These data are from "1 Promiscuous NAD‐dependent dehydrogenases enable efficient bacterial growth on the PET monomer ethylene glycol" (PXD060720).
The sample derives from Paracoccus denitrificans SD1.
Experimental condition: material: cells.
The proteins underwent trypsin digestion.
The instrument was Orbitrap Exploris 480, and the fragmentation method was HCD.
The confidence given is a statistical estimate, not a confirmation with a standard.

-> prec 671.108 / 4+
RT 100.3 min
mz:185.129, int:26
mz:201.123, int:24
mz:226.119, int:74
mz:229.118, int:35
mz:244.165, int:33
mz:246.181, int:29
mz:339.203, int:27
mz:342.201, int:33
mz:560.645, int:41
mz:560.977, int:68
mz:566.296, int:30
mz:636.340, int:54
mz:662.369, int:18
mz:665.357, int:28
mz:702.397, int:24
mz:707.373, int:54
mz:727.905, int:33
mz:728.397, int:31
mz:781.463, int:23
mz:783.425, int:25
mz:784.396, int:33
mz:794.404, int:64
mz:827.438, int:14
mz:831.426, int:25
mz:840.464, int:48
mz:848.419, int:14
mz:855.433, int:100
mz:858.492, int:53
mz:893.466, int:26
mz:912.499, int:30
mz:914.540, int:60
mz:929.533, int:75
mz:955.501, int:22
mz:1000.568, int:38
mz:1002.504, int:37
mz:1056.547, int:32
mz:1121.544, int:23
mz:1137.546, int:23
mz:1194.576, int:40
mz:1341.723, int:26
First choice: FHTEVLGAFPQIATITTHVVMGSPK, good
Mods: none
Formula: C123H193N31O34S
Bonds covered: 8 of 24
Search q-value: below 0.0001
Protein: Transcriptional regulator, AsnC family (Pden_3626, A1B849)
Location: 144-168
Residues the ladder does not order: F1-G7, P10-Q11, A13-I15, T17-S23, P24-K25
Marked peaks:
244.165 → y_2+
955.501 → y_9+
1056.547 → y_10+
1341.723 → y_13+
727.905 → y_14++
840.464 → y_16++
560.645 → y_16+++
784.396 → b_7+
855.433 → b_8+
1002.504 → b_9+
783.425 → y_15-NH3++
827.438 → a_8+
339.203 → PQI internal
342.201 → EVL internal
560.977 → y_16+++ M+1